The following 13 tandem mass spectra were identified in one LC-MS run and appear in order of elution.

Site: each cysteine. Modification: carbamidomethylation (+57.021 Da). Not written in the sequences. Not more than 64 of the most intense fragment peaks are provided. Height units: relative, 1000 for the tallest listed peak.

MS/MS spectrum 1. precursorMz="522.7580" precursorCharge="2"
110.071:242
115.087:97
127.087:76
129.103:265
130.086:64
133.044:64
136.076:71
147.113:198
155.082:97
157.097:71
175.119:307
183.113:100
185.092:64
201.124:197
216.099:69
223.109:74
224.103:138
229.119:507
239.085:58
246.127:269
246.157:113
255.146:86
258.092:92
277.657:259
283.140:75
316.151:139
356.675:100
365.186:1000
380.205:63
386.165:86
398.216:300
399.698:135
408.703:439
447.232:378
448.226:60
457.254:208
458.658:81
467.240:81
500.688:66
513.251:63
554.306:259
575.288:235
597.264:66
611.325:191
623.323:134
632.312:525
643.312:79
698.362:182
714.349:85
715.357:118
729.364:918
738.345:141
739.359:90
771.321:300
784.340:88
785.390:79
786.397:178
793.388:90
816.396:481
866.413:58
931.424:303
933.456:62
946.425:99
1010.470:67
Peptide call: LDSPGQGSQR
Estimated probability: 0.99
Theoretical neutral mass: 1043.4996 Da | Intensity explained: 52% | Protein: Transforming growth factor beta-3 proprotein (Tgfb3, P17125) | Organism: Mus musculus
Peak assignments: internal-PG-28 127.087, internal-PG 155.082, internal-SP-28 157.097, y1 175.119, internal-SP 185.092, a2 201.124, internal-SQ 216.099, b2 229.119, internal-PGQ 283.140, b3 316.151, y7-17^2+ 356.675, y7^2+ 365.186, y8-18^2+ 399.698, y8^2+ 408.703, y4 447.232, y5 575.288, y6 632.312, y7 729.364, y8 816.396, y9 931.424
Likely interfering peptide: RGPSPQDQSGPGGAPR, 3+, precursor 521.93. Ions: b4 398.216, y5 457.254, y6 554.306, y7 611.325, b6 623.323, y8 698.362, b8 866.413, b10 1010.470

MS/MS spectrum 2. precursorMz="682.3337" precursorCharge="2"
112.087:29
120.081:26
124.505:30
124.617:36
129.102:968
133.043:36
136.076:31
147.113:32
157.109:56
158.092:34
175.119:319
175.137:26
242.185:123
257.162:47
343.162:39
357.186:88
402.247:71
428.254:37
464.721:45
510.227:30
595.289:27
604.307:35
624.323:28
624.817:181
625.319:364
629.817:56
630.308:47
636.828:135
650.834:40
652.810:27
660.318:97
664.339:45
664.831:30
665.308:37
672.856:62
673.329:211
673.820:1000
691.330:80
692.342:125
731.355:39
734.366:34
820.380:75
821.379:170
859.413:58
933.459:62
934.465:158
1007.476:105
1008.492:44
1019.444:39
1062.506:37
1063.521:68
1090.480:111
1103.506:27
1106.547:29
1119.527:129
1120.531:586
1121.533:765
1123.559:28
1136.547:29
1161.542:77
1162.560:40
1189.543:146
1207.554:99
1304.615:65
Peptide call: RAECLTQCAVR
Estimated probability: 0.99
Theoretical neutral mass: 1362.6496 Da | Intensity explained: 33% | Protein: Prolyl 3-hydroxylase 3 (P3h3, Q8CG70) | Organism: Mus musculus
Peak assignments: immonium R-17 112.087, immonium C(cam) 133.043, y1-18 157.109, y1-17 158.092, y1 175.119, y2-17 257.162, b3 357.186, b8^2+ 510.227, b5 630.308, prec-18^2+ 673.329, prec-17^2+ 673.820, b6 731.355, y6 734.366, b7 859.413, y8 1007.476, b8 1019.444, b9 1090.480, b10 1189.543, y10 1207.554
Likely interfering peptide: LKGELESSDQVR, 2+, precursor 680.86. Ions: b2 242.185, y3 402.247, b4 428.254, y5 604.307, y7 820.380, y9 1062.506, y10 1119.527

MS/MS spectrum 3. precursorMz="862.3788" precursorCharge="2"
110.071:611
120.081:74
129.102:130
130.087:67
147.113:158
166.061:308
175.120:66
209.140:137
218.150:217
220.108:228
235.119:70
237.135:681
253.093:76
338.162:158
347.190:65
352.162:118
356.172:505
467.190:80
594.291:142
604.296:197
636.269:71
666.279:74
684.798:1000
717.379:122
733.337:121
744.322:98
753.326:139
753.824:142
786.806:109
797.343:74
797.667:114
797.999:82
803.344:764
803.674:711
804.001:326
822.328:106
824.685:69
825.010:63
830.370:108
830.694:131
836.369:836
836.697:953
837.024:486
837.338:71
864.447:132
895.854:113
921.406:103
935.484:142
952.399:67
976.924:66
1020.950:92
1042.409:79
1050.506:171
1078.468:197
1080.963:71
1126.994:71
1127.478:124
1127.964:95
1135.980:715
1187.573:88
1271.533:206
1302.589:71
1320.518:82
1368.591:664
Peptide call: AFHPPCFTCVTCAR
Estimated probability: 0.90
Theoretical neutral mass: 1722.7429 Da | Intensity explained: 26% | Protein: Filamin-binding LIM protein 1 (Fblim1, Q71FD7) | Organism: Mus musculus
Peak assignments: immonium H 110.071, immonium F 120.081, y1 175.120, b3-18 338.162, b3 356.172, y10^2+ 636.269, y11^2+ 684.798, y12-18^2+ 744.322, y12^2+ 753.326, y12^2+ 13C 753.824, y10 1271.533, y11 1368.591

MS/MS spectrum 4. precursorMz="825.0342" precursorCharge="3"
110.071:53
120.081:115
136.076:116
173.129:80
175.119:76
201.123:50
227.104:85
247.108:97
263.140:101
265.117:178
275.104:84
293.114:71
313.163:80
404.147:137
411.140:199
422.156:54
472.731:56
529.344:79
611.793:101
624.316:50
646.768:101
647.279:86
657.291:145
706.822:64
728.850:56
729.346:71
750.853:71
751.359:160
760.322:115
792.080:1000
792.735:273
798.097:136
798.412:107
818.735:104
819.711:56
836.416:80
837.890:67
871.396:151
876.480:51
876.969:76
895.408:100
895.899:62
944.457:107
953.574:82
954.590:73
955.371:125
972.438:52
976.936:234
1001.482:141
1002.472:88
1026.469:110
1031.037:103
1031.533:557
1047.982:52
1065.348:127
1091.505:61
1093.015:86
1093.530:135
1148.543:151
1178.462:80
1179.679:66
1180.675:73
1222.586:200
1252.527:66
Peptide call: EYEVYDSSPHLECLAEFQEK
Estimated probability: 0.90
Theoretical neutral mass: 2472.0791 Da | Intensity explained: 22% | Protein: Kinetochore protein Spc25 (Spc25, Q3UA16) | Organism: Mus musculus
Peak assignments: immonium H 110.071, immonium F 120.081, immonium Y 136.076, a2 265.117, b2-18 275.104, b2 293.114, b3-18 404.147, b3 422.156, y12^2+ 750.853, y6 751.359, y14^2+ 837.890, y15^2+ 895.408, b8-18 955.371, y16^2+ 976.936, y17^2+ 1026.469

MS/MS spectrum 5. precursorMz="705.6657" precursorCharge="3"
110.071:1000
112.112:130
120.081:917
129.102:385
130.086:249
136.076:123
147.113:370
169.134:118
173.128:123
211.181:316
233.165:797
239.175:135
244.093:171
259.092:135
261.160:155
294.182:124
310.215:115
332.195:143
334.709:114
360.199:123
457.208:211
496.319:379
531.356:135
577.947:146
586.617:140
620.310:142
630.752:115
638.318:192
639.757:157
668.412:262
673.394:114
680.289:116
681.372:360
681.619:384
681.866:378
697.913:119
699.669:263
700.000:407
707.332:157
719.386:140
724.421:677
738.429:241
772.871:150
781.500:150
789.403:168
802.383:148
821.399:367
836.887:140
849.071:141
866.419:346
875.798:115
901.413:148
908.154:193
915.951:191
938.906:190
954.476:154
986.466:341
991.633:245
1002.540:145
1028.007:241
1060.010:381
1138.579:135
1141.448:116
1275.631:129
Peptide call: EEVHQMEEEHVILSMFK
Estimated probability: 0.90
Theoretical neutral mass: 2113.9813 Da | Intensity explained: 33% | Protein: Iron-responsive element-binding protein 2 (Ireb2, Q811J3) | Organism: Mus musculus
Peak assignments: immonium H 110.071, immonium F 120.081, y1-18 129.102, y1-17 130.086, y1 147.113, b2 259.092, y2 294.182, y14^3+ 586.617, b10-18^2+ 630.752, b10^2+ 639.757, b11-18^2+ 680.289, prec-18^3+ 699.669, prec-17^3+ 700.000, y6 738.429, b13^2+ 802.383, b14-18^2+ 836.887, b9 1141.448

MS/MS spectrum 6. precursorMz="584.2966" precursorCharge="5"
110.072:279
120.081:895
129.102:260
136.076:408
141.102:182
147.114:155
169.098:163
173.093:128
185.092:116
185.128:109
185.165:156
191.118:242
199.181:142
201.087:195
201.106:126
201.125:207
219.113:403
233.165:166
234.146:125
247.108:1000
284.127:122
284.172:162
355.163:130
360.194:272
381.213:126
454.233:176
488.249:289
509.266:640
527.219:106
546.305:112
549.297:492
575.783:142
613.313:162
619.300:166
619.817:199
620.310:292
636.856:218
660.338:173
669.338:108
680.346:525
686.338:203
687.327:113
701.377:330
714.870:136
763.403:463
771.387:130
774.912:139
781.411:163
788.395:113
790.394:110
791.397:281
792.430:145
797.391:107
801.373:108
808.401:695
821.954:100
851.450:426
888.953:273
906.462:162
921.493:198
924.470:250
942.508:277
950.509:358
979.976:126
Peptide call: EGSVVVDLAAEAGGNFETTKPGELYVHK
Estimated probability: 0.90
Theoretical neutral mass: 2916.4505 Da | Intensity explained: 30% | Protein: NAD(P) transhydrogenase, mitochondrial (Nnt, Q61941) | Organism: Mus musculus
Peak assignments: immonium H 110.072, immonium F 120.081, y1-18 129.102, immonium Y 136.076, y1 147.114, internal-PGE 284.127, y2 284.172, b4-18 355.163, b5-18 454.233, y4 546.305, y11^2+ 636.856, b7 686.338, y12^2+ 701.377, y13^2+ 774.912, b8-18 781.411, y16^2+ 888.953, y17^2+ 924.470, y8 942.508, b20-17^2+ 979.976

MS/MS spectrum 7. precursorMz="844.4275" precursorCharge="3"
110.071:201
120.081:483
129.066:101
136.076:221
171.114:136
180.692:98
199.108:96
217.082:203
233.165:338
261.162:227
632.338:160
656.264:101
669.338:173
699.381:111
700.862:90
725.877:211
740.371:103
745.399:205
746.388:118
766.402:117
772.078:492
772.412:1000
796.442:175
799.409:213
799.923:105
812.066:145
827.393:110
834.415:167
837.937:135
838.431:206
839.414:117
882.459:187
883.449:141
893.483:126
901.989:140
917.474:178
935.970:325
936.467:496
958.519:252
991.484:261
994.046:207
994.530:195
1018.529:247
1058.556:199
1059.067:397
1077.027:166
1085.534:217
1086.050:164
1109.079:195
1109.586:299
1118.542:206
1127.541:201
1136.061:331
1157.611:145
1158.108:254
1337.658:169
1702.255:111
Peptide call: FLTGNQWSFINNNLHTQNLNR
Estimated probability: 0.90
Theoretical neutral mass: 2530.2466 Da | Intensity explained: 42% | Protein: Dual E2 ubiquitin-conjugating enzyme/E3 ubiquitin-protein ligase BIRC6 (Birc6, O88738) | Organism: Mus musculus
Peak assignments: immonium H 110.071, immonium F 120.081, a2 233.165, b2 261.162, y11^2+ 669.338, y12^2+ 725.877, y6 745.399, y13^2+ 799.409, y14-17^2+ 834.415, prec-18^3+ 838.431, y7 882.459, y15^2+ 935.970, y15^2+ 13C 936.467, y16-17^2+ 991.484, y18-17^2+ 1077.027, y18^2+ 1085.534, y9 1109.586, y19-17^2+ 1127.541, y19^2+ 1136.061, y11 1337.658

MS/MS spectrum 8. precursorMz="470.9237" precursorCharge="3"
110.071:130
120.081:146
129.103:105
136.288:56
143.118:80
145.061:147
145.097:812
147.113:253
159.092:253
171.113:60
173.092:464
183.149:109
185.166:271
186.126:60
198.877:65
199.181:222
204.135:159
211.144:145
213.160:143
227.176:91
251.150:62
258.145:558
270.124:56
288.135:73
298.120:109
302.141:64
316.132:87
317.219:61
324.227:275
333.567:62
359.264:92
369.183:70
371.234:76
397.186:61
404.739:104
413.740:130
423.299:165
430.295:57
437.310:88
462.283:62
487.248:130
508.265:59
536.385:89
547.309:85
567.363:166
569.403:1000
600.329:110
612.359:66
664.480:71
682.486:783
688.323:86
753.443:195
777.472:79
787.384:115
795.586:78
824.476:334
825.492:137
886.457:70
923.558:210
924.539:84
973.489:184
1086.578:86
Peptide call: TAEWVAWHLLGK
Estimated probability: 0.99
Theoretical neutral mass: 1409.7456 Da | Intensity explained: 30% | Protein: Thioredoxin domain-containing protein 16 (Txndc16, Q7TN22) | Organism: Mus musculus
Peak assignments: immonium H 110.071, y1-18 129.103, a2 145.097, y1 147.113, immonium W 159.092, b2 173.092, y2-18 186.126, y2 204.135, y3 317.219, y8^2+ 462.283, internal-AWHL 508.265, y5 567.363, y6 753.443, y7 824.476

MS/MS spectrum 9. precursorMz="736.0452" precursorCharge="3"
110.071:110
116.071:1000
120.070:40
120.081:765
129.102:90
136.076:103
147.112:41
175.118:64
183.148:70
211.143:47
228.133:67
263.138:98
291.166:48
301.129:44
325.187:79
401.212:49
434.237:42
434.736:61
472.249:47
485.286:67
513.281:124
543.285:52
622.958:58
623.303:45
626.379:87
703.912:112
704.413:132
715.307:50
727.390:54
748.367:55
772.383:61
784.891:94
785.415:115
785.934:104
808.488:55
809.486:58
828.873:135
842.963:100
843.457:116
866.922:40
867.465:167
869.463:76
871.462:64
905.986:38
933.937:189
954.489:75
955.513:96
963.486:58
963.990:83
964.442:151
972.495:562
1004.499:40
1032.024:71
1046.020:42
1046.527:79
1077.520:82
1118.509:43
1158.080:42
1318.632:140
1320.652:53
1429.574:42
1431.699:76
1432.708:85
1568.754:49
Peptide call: VLYHLTVDRPVIYDGSDFP
Estimated probability: 0.90
Theoretical neutral mass: 2205.1106 Da | Intensity explained: 51% | Protein: FYVE and coiled-coil domain-containing protein 1 (Fyco1, Q8VDC1) | Organism: Mus musculus
Peak assignments: immonium H 110.071, y1 116.071, immonium F 120.081, immonium Y 136.076, y2 263.138, internal-YH 301.129, a4 485.286, b4 513.281, b12^2+ 703.912, b12^2+ 13C 704.413, b14^2+ 842.963, b15^2+ 871.462, b16-18^2+ 905.986, b17-18^2+ 963.486, b17-17^2+ 963.990, b17^2+ 972.495, b18^2+ 1046.020, b18^2+ 13C 1046.527
Likely interfering peptide: LRPLLSQLGGTLSPNLAAPER, 3+, precursor 735.09. Ions: y1 175.118, y3 401.212, y4 472.249, y5 543.285, y8 867.465

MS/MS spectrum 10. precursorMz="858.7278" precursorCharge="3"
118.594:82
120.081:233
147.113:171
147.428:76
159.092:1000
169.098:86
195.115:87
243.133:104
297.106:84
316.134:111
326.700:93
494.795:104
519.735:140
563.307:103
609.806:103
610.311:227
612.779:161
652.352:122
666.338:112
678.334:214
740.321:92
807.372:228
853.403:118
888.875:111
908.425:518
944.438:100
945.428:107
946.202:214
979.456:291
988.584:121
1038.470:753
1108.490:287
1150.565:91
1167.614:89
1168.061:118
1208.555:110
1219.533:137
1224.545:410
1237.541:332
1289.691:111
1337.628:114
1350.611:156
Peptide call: LHICAADGAEWLEEATEDTSVEK
Estimated probability: 0.99
Theoretical neutral mass: 2573.1592 Da | Intensity explained: 65% | Protein: Ubiquitin-associated domain-containing protein 1 (Ubac1, Q8VDI7) | Organism: Mus musculus
Peak assignments: y1 147.113, immonium W 159.092, internal-LE 243.133, b10^2+ 519.735, y5 563.307, b11^2+ 612.779, b6 666.338, y6 678.334, y7 807.372, y8 908.425, y9 979.456, b10 1038.470, y10 1108.490, y11-18 1219.533, b11 1224.545, y11 1237.541, b12 1337.628, y12 1350.611

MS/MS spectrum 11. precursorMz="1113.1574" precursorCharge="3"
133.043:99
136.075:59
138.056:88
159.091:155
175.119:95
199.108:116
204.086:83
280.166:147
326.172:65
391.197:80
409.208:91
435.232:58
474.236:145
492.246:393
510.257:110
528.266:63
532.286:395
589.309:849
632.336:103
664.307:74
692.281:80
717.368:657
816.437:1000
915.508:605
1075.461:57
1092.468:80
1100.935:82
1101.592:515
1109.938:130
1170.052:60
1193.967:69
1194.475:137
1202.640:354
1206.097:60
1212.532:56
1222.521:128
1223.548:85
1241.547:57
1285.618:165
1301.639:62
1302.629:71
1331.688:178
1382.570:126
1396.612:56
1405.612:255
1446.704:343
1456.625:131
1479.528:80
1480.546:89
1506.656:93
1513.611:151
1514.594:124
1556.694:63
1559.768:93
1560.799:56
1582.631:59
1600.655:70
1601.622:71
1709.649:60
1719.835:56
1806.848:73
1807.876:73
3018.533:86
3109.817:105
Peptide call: EPVTTPCGHNFCMSCLDETWVVQGPPYR
Estimated probability: 0.99
Theoretical neutral mass: 3336.4461 Da | Intensity explained: 72% | Protein: E3 ubiquitin/ISG15 ligase TRIM25 (Trim25, Q61510) | Organism: Mus musculus
Peak assignments: immonium C(cam) 133.043, immonium Y 136.075, immonium W 159.091, y1 175.119, a2 199.108, b3 326.172, b4-18 409.208, y3 435.232, b5-18 510.257, b5 528.266, y4 532.286, y5 589.309, b12-17^2+ 692.281, y6 717.368, y7 816.437, y8 915.508, b10-18 1075.461, y9 1101.592, b19-18^2+ 1109.938, y10 1202.640, b11-18 1222.521, y11 1331.688, b12-18 1382.570, y23-18^2+ 1396.612, y23^2+ 1405.612, y12 1446.704, y25^2+ 1506.656, b13-18 1513.611, b13-17 1514.594, y13 1559.768, b14-18 1600.655, b14-17 1601.622, y14 1719.835, y15 1806.848

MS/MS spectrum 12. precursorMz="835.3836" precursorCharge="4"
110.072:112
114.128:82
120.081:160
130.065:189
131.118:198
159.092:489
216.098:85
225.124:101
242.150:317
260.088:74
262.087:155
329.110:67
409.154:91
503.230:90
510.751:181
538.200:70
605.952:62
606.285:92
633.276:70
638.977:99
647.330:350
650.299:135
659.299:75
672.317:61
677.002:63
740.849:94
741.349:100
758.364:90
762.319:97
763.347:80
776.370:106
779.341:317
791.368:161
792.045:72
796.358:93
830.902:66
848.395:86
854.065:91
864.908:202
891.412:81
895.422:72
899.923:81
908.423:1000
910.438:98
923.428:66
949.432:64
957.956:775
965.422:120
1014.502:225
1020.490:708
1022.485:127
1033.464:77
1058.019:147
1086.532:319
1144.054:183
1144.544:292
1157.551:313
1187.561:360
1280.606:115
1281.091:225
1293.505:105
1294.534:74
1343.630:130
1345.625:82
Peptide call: LQM[+15.9949]NFEWSDGSLVSFTHWHPFEPNNFR
Estimated probability: 0.99
Theoretical neutral mass: 3337.5040 Da | Intensity explained: 77% | Protein: C-type mannose receptor 2 (Mrc2, Q64449) | Organism: Mus musculus
Peak assignments: immonium H 110.072, immonium F 120.081, immonium W 159.092, b2-17 225.124, b2 242.150, internal-SDG 260.088, internal-M[+15.9949]N 262.087, internal-M[+15.9949]NF 409.154, b4 503.230, y8^2+ 510.751, internal-M[+15.9949]NFE 538.200, y14^3+ 605.952, y14^3+ 13C 606.285, b5-17 633.276, y15^3+ 638.977, y5 647.330, b5 650.299, y10^2+ 672.317, y11^2+ 740.849, y11^2+ 13C 741.349, y6-18 758.364, b6-17 762.319, y6 776.370, b6 779.341, y12^2+ 791.368, y20^3+ 792.045, y21^3+ 854.065, y13^2+ 864.908, y14^2+ 908.423, y15^2+ 957.956, b7 965.422, y16^2+ 1014.502, y8 1020.490, y17^2+ 1058.019, y18^2+ 1086.532, y19^2+ 1144.054, y9 1157.551, y20^2+ 1187.561, y21^2+ 1280.606, y10 1343.630

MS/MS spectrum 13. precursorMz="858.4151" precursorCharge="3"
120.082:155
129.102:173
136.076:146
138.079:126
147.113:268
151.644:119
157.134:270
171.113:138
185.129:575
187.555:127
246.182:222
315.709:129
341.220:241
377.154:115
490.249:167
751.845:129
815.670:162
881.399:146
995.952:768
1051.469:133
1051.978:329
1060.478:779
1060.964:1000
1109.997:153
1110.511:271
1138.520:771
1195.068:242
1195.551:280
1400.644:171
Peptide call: LAIGVEGGFDLTEDKFEFDEDVK
Estimated probability: 0.90
Theoretical neutral mass: 2572.2221 Da | Intensity explained: 69% | Protein: Ubiquitin carboxyl-terminal hydrolase 5 (Usp5, P56399) | Organism: Mus musculus
Peak assignments: immonium F 120.082, y1-18 129.102, y1 147.113, a2 157.134, internal-IG 171.113, b2 185.129, y2 246.182, internal-AIGV 341.220, y4 490.249, y7 881.399, y17^2+ 995.952, y18-18^2+ 1051.469, y18-17^2+ 1051.978, y18^2+ 1060.478, y19^2+ 1109.997, y20^2+ 1138.520, y21^2+ 1195.068, y11 1400.644

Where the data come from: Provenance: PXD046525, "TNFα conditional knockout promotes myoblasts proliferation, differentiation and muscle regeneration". The origin of the sample is Mus musculus. Sample details: material: primary myoblasts; genotype: floxed control (Tnf flox); time: 2 days differentiation; extract: cytoplasmic protein fraction. The proteins were cleaved with trypsin. Instrument: Orbitrap Exploris 480, HCD.